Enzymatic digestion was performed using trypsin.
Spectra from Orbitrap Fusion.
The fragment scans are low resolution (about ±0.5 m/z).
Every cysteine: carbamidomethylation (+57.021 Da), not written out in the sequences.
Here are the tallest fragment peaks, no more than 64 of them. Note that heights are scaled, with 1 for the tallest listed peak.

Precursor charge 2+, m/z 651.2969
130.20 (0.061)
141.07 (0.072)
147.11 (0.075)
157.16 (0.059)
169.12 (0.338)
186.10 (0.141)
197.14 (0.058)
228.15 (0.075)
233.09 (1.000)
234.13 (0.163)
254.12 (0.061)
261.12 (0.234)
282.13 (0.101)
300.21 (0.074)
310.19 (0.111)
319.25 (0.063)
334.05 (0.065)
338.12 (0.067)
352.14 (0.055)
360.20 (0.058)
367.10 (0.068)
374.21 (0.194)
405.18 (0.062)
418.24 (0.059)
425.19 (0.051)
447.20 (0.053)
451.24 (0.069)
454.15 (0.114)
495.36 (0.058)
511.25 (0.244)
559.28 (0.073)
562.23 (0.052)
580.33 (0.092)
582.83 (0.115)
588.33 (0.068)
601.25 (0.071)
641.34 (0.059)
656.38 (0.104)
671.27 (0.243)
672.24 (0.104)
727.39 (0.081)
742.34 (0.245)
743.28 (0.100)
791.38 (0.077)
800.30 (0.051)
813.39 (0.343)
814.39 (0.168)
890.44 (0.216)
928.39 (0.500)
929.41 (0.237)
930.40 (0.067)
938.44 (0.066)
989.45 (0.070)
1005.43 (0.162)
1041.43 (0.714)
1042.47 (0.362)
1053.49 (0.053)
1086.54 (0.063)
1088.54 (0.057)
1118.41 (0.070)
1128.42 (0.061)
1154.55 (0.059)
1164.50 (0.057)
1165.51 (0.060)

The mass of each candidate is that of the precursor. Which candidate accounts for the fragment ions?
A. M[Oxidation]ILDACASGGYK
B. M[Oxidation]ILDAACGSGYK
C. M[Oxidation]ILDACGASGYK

B; M[Oxidation]ILDAACGSGYK. Matched ions (b and y): 12 for A, 14 for B and 11 for C.

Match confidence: high, 99%
Peak identities: 233.09 [a2] | 1041.43 [y10] | 928.39 [y9] | 1042.47 [y10 M+1] | 813.39 [y8] | 742.34 [y7] | 511.25 [y5] | 671.27 [y6] | 929.41 [y9 M+1] | 261.12 [b2] | 374.21 [b3] | 814.39 [y8 M+1] | 454.15 [y4] | 310.19 [y2] | 672.24 [y6 M+1] | 743.28 [y7 M+1] | 791.38 [b7] | 147.11 [y1] | 367.10 [y3] | 1154.55 [y11]